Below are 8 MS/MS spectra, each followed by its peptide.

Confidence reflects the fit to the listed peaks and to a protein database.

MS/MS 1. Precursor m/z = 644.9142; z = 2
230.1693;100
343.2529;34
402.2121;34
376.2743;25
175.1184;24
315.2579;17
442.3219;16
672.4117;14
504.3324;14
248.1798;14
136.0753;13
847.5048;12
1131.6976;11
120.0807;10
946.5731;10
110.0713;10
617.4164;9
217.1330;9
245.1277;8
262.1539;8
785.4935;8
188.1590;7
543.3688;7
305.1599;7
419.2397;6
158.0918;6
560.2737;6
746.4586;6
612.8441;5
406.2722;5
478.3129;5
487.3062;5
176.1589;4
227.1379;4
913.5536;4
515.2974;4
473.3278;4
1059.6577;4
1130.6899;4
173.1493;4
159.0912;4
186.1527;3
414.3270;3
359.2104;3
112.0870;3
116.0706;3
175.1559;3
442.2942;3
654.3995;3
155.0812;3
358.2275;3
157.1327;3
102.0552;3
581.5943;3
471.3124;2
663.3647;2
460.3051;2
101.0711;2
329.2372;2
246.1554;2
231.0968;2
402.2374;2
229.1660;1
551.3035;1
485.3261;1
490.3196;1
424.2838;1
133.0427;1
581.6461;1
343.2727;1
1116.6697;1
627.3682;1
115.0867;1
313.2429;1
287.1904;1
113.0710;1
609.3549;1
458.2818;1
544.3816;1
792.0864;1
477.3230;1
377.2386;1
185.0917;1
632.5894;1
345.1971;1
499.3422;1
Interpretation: [TMT6plex]-LVTEIQK[TMT6plex]
Confidence in the match: 0.99
Mods: a TMT 6/10/11-plex tag on the N-terminus and a TMT 6/10/11-plex tag on K7; Theoretical neutral mass: 1287.8168 Da; Precursor mass error: -2.3 ppm
Peaks accounted for: 230.1693: cleaved tag; 343.2529: b1; 376.2743: y1; 315.2579: a1; 442.3219: b2; 672.4117: b4; 504.3324: y2; 847.5048: y5; 946.5731: y6; 617.4164: y3; 785.4935: b5; 543.3688: b3; 746.4586: y4; 487.3062: y2-NH3; 913.5536: b6; 414.3270: a2; 654.3995: b4-H2O; 102.0552: Imm-E; 101.0711: Imm-Q

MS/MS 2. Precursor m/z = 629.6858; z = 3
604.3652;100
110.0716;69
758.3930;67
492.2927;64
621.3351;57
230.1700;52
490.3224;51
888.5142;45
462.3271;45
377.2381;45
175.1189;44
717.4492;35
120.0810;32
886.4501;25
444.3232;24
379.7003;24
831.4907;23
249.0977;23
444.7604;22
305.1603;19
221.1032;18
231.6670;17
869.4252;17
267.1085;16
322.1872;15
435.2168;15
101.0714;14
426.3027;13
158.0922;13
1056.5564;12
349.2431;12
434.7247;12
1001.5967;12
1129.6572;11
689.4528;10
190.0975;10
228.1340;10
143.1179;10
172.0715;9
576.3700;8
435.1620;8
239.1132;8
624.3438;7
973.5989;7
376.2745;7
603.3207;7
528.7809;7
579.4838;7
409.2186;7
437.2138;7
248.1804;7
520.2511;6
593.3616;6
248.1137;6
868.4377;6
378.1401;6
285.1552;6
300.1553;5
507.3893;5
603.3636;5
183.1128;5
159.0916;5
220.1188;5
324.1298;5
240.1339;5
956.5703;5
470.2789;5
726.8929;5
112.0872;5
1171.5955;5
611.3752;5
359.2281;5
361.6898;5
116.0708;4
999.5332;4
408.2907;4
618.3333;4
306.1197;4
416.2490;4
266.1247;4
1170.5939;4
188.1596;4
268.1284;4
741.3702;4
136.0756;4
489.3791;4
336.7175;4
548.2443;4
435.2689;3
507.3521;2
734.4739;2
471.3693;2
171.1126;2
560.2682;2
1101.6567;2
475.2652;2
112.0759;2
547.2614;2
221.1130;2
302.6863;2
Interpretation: [TMT6plex]-FINLNGLQHEGIFR
Confidence in the match: 0.99
Mods: a TMT 6/10/11-plex tag on the N-terminus; Theoretical neutral mass: 1886.0366 Da; Precursor mass error: -0.5 ppm
Peaks accounted for: 604.3652: b3; 110.0716: Imm-H; 758.3930: y6; 492.2927: y4; 621.3351: y5; 230.1700: cleaved tag; 490.3224: b2; 888.5142: b6; 462.3271: a2; 377.2381: b1; 175.1189: y1; 717.4492: b4; 120.0810: Imm-F; 886.4501: y7; 379.7003: y6^2; 831.4907: b5; 249.0977: int(HE-H2O); 305.1603: y2-NH3; 869.4252: y7-NH3; 267.1085: int(HE); 322.1872: y2; 435.2168: y7-NH3^2; 101.0714: Imm-Q; 158.0922: y1-NH3; 1056.5564: y9; 349.2431: a1; 434.7247: y7-H2O^2; 1001.5967: b7; 1129.6572: b8; 689.4528: a4; 228.1340: int(IN); 143.1179: int(GL-CO); 172.0715: int(NG); 576.3700: a3; 239.1132: int(HE-CO); 973.5989: a7; 603.3207: y5-H2O; 528.7809: y9^2; 437.2138: int(HEGI); 868.4377: y7-H2O; 285.1552: int(LNG); 300.1553: int(EGI); 324.1298: int(HEG); 726.8929: b11^2; 112.0872: Imm-R-NH3; 1171.5955: y10+i; 999.5332: y8; 306.1197: int(HEG-H2O); 266.1247: int(QH); 1170.5939: y10; 741.3702: y6-NH3; 435.2689: y3; 171.1126: int(GL); 1101.6567: a8; 475.2652: y4-NH3

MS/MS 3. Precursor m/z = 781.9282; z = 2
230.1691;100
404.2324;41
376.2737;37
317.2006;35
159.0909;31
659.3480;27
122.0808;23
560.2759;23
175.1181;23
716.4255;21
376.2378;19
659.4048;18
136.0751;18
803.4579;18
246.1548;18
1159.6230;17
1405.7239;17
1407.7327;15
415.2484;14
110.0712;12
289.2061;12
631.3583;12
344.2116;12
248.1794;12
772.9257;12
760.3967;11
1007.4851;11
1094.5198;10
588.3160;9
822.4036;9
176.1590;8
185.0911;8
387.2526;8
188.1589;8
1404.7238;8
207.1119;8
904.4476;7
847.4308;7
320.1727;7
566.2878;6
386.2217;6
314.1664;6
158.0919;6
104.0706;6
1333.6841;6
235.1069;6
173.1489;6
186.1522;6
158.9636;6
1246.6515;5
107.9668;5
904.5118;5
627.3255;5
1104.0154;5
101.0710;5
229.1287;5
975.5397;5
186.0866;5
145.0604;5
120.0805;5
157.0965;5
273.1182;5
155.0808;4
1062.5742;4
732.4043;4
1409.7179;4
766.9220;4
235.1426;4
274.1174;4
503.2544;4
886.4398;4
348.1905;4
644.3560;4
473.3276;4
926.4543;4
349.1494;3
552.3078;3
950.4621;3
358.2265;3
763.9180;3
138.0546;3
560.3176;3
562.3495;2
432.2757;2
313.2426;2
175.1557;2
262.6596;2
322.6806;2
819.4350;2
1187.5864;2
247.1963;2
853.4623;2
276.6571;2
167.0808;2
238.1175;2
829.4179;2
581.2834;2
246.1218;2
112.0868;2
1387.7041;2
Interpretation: [TMT6plex]-SSPSATSGPWK[TMT6plex]
Confidence in the match: 0.99
Mods: a TMT 6/10/11-plex tag on the N-terminus and a TMT 6/10/11-plex tag on K11; Theoretical neutral mass: 1561.8506 Da; Precursor mass error: -5.6 ppm
Peaks accounted for: 230.1691: cleaved tag; 404.2324: b2; 376.2737: y1; 317.2006: b1; 159.0909: Imm-W; 659.3480: b5; 716.4255: y4; 376.2378: a2; 659.4048: y3; 803.4579: y5; 1159.6230: y9; 289.2061: a1; 631.3583: a5; 772.9257: p-H2O^2; 760.3967: b6; 588.3160: b4; 904.4476: b8; 847.4308: b7; 386.2217: b2-H2O; 1246.6515: y10; 904.5118: y6; 975.5397: y7; 1062.5742: y8; 732.4043: a6; 886.4398: b8-H2O; 560.3176: a4; 562.3495: y2; 819.4350: a7; 1187.5864: b10; 829.4179: b7-H2O

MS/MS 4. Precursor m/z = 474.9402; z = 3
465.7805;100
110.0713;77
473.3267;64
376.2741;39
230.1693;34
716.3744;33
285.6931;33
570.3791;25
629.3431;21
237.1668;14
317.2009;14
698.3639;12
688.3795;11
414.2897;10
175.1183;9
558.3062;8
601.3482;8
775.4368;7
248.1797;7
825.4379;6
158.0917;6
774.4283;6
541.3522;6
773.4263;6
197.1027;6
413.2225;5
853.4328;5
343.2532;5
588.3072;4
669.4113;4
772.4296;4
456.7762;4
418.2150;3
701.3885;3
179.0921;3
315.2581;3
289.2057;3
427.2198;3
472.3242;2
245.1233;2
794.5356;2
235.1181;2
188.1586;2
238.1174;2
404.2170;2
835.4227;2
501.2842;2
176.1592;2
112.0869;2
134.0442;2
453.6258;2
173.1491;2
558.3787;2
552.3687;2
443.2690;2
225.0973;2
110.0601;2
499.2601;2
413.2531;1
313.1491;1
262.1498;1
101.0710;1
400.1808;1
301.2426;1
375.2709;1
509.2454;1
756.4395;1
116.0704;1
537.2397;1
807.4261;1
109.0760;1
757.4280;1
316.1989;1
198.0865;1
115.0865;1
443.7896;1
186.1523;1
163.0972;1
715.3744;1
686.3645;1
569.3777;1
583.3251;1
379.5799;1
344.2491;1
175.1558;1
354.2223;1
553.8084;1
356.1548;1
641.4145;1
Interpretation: [TMT6plex]-SPSGASHPPK[TMT6plex]
Confidence in the match: 0.99
Mods: a TMT 6/10/11-plex tag on the N-terminus and a TMT 6/10/11-plex tag on K10; Theoretical neutral mass: 1421.8033 Da; Precursor mass error: -3.1 ppm
Peaks accounted for: 110.0713: Imm-H; 473.3267: y2; 376.2741: y1; 230.1693: cleaved tag; 716.3744: b6; 285.6931: y3^2; 570.3791: y3; 629.3431: b5; 237.1668: y2^2; 317.2009: b1; 698.3639: b6-H2O; 688.3795: a6; 558.3062: b4; 601.3482: a5; 825.4379: a7; 197.1027: int(SH-CO); 853.4328: b7; 418.2150: b7-H2O^2; 289.2057: a1; 427.2198: b7^2; 235.1181: int(HP); 835.4227: b7-H2O; 501.2842: b3; 552.3687: y3-H2O; 225.0973: int(SH); 313.1491: int(PSGA); 400.1808: int(PSGAS); 537.2397: int(PSGASH); 354.2223: y4^2; 553.8084: y9^2

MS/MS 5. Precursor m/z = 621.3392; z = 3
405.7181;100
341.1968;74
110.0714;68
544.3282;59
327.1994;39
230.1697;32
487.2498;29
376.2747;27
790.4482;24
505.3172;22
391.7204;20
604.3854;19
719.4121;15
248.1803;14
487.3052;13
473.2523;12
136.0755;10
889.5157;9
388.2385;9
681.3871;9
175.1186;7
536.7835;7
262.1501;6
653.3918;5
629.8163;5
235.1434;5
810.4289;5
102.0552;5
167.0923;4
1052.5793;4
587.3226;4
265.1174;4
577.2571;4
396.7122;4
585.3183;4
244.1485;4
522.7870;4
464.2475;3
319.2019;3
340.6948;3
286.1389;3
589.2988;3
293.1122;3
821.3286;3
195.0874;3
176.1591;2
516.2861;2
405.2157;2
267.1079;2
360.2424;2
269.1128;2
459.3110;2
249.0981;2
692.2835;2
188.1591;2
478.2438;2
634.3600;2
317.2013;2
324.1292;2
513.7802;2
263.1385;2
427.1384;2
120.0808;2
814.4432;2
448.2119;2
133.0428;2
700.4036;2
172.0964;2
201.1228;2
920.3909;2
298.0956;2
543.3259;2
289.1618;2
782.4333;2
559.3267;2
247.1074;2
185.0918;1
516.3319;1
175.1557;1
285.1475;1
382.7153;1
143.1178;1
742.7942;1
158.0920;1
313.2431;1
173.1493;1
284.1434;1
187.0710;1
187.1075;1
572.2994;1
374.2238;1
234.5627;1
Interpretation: [TMT6plex]-SAVGHEYVADVEK[TMT6plex]
Confidence in the match: 0.99
Mods: a TMT 6/10/11-plex tag on the N-terminus and a TMT 6/10/11-plex tag on K13; Theoretical neutral mass: 1860.9987 Da; Precursor mass error: -1.6 ppm
Peaks accounted for: 405.7181: b6^2; 341.1968: b5^2; 110.0714: Imm-H; 544.3282: b4; 230.1697: cleaved tag; 487.2498: b7^2; 376.2747: y1; 790.4482: y5; 505.3172: y2; 604.3854: y3; 719.4121: y4; 487.3052: b3; 136.0755: Imm-Y; 889.5157: y6; 388.2385: b2; 681.3871: b5; 536.7835: b8^2; 653.3918: a5; 629.8163: b10^2; 235.1434: int(YV-CO); 810.4289: b6; 102.0552: Imm-E; 167.0923: int(GH-CO); 1052.5793: y7; 265.1174: int(EY-CO); 396.7122: b6-H2O^2; 286.1389: int(VAD); 293.1122: int(EY); 195.0874: int(GH); 267.1079: int(HE); 360.2424: a2; 459.3110: a3; 249.0981: int(HE-H2O); 478.2438: b7-H2O^2; 317.2013: b1; 324.1292: int(GHE); 263.1385: int(YV); 782.4333: a6; 516.3319: a4; 187.0710: int(AD); 572.2994: b9^2

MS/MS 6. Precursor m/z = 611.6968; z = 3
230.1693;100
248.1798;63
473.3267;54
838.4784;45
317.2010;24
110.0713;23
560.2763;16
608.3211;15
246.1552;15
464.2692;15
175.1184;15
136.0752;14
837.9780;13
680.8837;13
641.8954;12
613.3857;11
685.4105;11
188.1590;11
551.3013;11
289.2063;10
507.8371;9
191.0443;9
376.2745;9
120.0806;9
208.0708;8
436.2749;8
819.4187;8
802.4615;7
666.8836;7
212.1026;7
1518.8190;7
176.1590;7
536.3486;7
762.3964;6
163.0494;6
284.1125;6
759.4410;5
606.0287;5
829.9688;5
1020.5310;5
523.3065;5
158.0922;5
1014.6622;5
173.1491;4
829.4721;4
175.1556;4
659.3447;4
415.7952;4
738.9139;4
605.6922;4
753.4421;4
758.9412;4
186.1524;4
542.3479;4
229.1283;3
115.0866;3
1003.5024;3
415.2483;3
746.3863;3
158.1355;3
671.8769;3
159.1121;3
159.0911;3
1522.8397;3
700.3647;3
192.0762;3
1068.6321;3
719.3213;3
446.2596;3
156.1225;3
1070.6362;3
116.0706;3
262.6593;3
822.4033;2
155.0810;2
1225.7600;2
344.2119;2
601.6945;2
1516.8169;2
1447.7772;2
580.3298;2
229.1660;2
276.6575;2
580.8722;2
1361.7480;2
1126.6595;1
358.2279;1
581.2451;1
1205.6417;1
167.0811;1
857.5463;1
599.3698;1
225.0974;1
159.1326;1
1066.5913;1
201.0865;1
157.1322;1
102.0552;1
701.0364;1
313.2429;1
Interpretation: [TMT6plex]-SFSGPGGPSK[TMT6plex]PK[TMT6plex]
Confidence in the match: 0.99
Mods: a TMT 6/10/11-plex tag on the N-terminus, a TMT 6/10/11-plex tag on K10 and a TMT 6/10/11-plex tag on K12; Theoretical neutral mass: 1832.0765 Da; Precursor mass error: -4.3 ppm
Peaks accounted for: 230.1693: cleaved tag; 473.3267: y2; 317.2010: b1; 608.3211: b4; 464.2692: b2; 680.8837: b10^2; 641.8954: y9^2; 613.3857: y8^2; 685.4105: y10^2; 551.3013: b3; 289.2063: a1; 507.8371: y5^2; 376.2745: y1; 120.0806: Imm-F; 436.2749: a2; 819.4187: b7; 212.1026: int(GPG); 536.3486: y6^2; 762.3964: b6; 759.4410: y11^2+i; 606.0287: p-H2O^3+i; 523.3065: a3; 1014.6622: y5; 415.7952: y3^2; 605.6922: p-H2O^3; 753.4421: int(PGGPSK[TMT6plex]); 758.9412: y11^2; 542.3479: int(PSK[TMT6plex]); 1003.5024: b9; 671.8769: b10-H2O^2; 446.2596: b2-H2O; 1225.7600: y8; 580.3298: a4; 599.3698: int(GPSK[TMT6plex])

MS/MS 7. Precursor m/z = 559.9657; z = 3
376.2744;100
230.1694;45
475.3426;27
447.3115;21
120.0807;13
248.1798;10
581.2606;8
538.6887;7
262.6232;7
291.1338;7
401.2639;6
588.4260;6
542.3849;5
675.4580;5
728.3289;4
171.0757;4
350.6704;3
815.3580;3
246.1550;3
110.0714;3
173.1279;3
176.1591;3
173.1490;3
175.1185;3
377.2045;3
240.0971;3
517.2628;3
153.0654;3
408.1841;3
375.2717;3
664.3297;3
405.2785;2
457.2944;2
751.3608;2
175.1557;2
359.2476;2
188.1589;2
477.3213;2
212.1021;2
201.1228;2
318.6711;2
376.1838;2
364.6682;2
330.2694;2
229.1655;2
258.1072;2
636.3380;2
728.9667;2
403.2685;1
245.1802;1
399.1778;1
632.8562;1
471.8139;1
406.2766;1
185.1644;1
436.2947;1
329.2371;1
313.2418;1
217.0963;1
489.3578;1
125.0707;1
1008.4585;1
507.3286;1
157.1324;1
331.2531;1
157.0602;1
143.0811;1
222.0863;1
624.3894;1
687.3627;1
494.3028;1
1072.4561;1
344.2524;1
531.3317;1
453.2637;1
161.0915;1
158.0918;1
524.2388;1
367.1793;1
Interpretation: [TMT6plex]-M[Oxidation]M[Oxidation]GFSSTSLVK[TMT6plex]
Confidence in the match: 0.99
Mods: a TMT 6/10/11-plex tag on the N-terminus, oxidation on M1, oxidation on M2 and a TMT 6/10/11-plex tag on K11; Theoretical neutral mass: 1676.8883 Da; Precursor mass error: -7.8 ppm
Peaks accounted for: 376.2744: y1; 230.1694: cleaved tag; 475.3426: y2; 120.0807: Imm-F; 581.2606: b3; 588.4260: y3; 675.4580: y4; 728.3289: b4; 815.3580: b5; 173.1279: int(SL-CO); 377.2045: b1; 517.2628: b3-CH4SO; 664.3297: b4-CH4SO; 751.3608: b5-CH4SO; 359.2476: y1-NH3; 201.1228: int(SL); 1072.4561: b8-H2O; 524.2388: b2

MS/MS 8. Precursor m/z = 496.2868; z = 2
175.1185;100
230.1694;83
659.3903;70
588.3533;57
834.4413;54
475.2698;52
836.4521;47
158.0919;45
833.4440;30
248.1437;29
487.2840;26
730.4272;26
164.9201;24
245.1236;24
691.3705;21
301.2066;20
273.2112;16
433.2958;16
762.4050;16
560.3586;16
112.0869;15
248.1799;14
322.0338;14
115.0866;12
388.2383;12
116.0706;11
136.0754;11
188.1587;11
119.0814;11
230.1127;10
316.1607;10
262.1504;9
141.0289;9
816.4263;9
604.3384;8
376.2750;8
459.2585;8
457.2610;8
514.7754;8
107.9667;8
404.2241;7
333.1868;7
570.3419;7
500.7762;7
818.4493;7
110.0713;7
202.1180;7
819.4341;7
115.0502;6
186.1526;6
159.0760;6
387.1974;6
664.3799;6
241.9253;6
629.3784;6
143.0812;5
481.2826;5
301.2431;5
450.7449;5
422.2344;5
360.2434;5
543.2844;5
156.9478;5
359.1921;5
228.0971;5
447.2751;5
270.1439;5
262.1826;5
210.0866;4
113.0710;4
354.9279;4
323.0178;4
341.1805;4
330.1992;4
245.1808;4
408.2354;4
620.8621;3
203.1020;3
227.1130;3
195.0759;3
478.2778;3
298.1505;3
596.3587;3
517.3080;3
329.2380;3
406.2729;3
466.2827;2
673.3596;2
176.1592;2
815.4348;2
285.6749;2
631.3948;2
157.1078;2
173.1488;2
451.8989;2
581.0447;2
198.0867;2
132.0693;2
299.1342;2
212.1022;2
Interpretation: [TMT6plex]-ASSIAASR
Confidence in the match: 0.95
Next best: [TMT6plex]-ASSLAASR, probability 0.05
Mass alone cannot separate the I and L versions.
Mods: a TMT 6/10/11-plex tag on the N-terminus; Theoretical neutral mass: 990.5661 Da; Precursor mass error: -7.1 ppm
Peaks accounted for for the leading candidate: 175.1185: y1; 230.1694: cleaved tag; 659.3903: b5; 588.3533: b4; 475.2698: b3; 158.0919: y1-NH3; 487.2840: p-H2O^2; 730.4272: b6; 245.1236: y2-NH3; 691.3705: y7; 301.2066: b1; 273.2112: a1; 560.3586: a4; 112.0869: Imm-R-NH3; 115.0866: int(AA-CO); 388.2383: b2; 230.1127: int(AAS); 316.1607: y3-NH3; 262.1504: y2; 604.3384: y6; 457.2610: b3-H2O; 404.2241: y4; 333.1868: y3; 570.3419: b4-H2O; 159.0760: int(AS); 387.1974: y4-NH3; 143.0812: int(AA); 360.2434: a2; 359.1921: int(SSIA); 447.2751: a3; 517.3080: y5; 673.3596: y7-H2O; 631.3948: a5; 157.1078: y1-H2O; 212.1022: int(AAS-H2O)

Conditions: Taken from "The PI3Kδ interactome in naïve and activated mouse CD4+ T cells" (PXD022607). Sampled organism(s): Mus musculus. The sample: material: CD4+ T cell blasts; extract: streptavidin affinity purification; mixed: p110δ-AviTag vs control pull-down, unstimulated vs TCR-stimulated. Proteins were subjected to digestion with trypsin. Acquisition: HCD on Q Exactive Plus.